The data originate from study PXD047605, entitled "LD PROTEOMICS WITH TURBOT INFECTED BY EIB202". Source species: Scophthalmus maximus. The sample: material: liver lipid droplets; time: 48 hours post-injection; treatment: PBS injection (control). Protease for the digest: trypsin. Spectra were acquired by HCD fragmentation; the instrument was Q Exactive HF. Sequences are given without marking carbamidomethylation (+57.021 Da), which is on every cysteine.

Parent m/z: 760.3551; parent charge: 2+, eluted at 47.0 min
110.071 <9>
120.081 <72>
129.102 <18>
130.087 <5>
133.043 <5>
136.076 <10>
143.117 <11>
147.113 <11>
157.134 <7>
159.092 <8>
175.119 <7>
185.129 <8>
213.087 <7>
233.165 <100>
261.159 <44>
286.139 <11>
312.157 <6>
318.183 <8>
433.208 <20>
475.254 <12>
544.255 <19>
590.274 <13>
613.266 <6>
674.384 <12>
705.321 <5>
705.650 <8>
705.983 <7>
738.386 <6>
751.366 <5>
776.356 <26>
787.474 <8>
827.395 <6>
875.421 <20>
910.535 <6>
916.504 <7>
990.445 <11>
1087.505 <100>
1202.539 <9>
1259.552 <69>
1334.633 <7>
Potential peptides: {"FLGDPDVWDQAEK": 0.99}
Chemical formula: C69H98N16O23
Monoisotopic mass: 1518.6991 Da
Matched intensity: 81%
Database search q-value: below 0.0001
Order not fixed by the main ion series: F1-L2, Q10-E12
Fragment matches:
110.071 <9> "?"
120.081 <72> "immonium F"
129.102 <18> "y1-H2O"
130.087 <5> "y1-NH3"
133.043 <5> "?"
136.076 <10> "?"
143.117 <11> "?"
147.113 <11> "y1"
157.134 <7> "?"
159.092 <8> "immonium W"
175.119 <7> "?"
185.129 <8> "?"
213.087 <7> "int. DP"
233.165 <100> "a2"
261.159 <44> "b2"
286.139 <11> "int. LGD"
312.157 <6> "int. PDV"
318.183 <8> "b3"
433.208 <20> "b4"
475.254 <12> "y4"
544.255 <19> "y9 2+"
590.274 <13> "y5"
613.266 <6> "?"
674.384 <12> "?"
705.321 <5> "?"
705.650 <8> "?"
705.983 <7> "?"
738.386 <6> "?"
751.366 <5> "?"
776.356 <26> "y6"
787.474 <8> "?"
827.395 <6> "?"
875.421 <20> "y7"
910.535 <6> "?"
916.504 <7> "?"
990.445 <11> "y8"
1087.505 <100> "y9"
1202.539 <9> "y10"
1259.552 <69> "y11"
1334.633 <7> "?"